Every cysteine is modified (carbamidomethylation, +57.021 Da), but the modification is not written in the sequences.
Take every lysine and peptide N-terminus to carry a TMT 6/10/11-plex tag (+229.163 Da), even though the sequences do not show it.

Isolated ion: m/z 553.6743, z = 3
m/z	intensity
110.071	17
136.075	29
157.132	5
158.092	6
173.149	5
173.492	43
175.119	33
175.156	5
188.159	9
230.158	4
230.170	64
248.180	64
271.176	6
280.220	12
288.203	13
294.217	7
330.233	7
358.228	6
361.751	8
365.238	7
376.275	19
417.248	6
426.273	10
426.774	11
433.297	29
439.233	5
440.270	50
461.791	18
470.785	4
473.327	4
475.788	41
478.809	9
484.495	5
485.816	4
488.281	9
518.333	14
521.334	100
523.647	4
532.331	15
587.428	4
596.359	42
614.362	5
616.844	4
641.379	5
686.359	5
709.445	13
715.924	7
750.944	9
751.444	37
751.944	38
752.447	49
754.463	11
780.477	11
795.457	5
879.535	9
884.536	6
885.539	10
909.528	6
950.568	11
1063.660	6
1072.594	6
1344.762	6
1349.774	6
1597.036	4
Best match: KYEAIYGK
Est. probability: 99%
Alternative assignments: none
Mods: only the fixed ones; Calculated mass: 1658.0012 Da; Precursor error: -0.1 ppm; Share of listed intensity explained: 36%; Bond coverage: 7 of 7; Observed mass: 1658.001 Da
What each peak is: Imm-Y 136.075, tag ion 230.170, b1^2 294.217, y1 376.275, y2 433.297, b3^2 440.270, b4^2 475.788, b5^2 532.331, b1 587.428, y3 596.359, y4 709.445, y5 780.477, b3 879.535, y6 909.528, b4 950.568, b5 1063.660, y7 1072.594

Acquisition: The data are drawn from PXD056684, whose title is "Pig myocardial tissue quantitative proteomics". This one is from Sus scrofa domesticus. The proteins had been digested by trypsin. Recorded with HCD fragmentation (instrument: Orbitrap Fusion).